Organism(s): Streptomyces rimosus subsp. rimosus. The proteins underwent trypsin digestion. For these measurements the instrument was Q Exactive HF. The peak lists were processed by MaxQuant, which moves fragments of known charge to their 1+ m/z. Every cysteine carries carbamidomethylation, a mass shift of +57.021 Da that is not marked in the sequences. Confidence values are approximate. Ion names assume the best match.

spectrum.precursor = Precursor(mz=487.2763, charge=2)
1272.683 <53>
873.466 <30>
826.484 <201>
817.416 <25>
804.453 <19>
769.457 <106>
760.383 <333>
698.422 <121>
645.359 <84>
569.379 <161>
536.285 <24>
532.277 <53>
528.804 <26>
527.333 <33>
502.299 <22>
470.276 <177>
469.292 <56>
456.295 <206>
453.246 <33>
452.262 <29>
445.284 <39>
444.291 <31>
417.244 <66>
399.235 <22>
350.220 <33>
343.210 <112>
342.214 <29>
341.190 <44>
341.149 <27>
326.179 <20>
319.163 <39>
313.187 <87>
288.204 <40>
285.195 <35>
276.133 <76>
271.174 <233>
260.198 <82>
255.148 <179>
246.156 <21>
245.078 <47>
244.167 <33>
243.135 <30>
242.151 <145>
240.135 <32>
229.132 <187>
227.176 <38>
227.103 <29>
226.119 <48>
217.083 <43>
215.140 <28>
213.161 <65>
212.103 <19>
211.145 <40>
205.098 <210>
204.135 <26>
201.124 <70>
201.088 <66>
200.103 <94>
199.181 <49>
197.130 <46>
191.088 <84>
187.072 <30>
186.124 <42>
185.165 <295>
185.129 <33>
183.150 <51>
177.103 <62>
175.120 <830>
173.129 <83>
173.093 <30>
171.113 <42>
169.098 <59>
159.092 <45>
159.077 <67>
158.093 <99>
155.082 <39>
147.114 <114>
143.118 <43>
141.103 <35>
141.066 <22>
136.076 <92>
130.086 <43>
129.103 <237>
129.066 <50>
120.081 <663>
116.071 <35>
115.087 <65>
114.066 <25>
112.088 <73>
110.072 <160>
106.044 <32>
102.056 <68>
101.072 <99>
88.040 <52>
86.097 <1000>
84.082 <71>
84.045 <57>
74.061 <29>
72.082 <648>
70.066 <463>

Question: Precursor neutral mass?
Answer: That works out to 972.538 Da: (m/z − 1.00728) × 2.

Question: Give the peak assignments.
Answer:
mz,ion
86.097,imm L/I
175.120,y1
120.081,imm F
70.066,imm P
205.098,b2
456.295,y4
826.484,y8
255.148,y2-17
569.379,y5
698.422,y6
343.210,y3
769.457,y7
101.072,int GA-28
158.093,y1-17
276.133,b3
112.088,imm R-17
102.056,imm E
201.088,int AE
177.103,a2
169.098,int AP
84.045,imm E-18
129.066,int GA
199.181,int LL-28
227.176,int LL
141.103,int AP-28
285.195,y5^2
185.129,int LA
243.135,int EL
173.093,int AE-28
215.140,int EL-28

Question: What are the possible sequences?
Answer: FGAELLAPR (prob. 0.99)

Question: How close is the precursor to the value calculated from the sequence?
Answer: By calculation the m/z is 487.2769, which means an error of -1.3 ppm.

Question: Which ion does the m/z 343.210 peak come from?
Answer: The signal at m/z 343.210 is annotated y3: the last 3 residues (APR), charge 1+.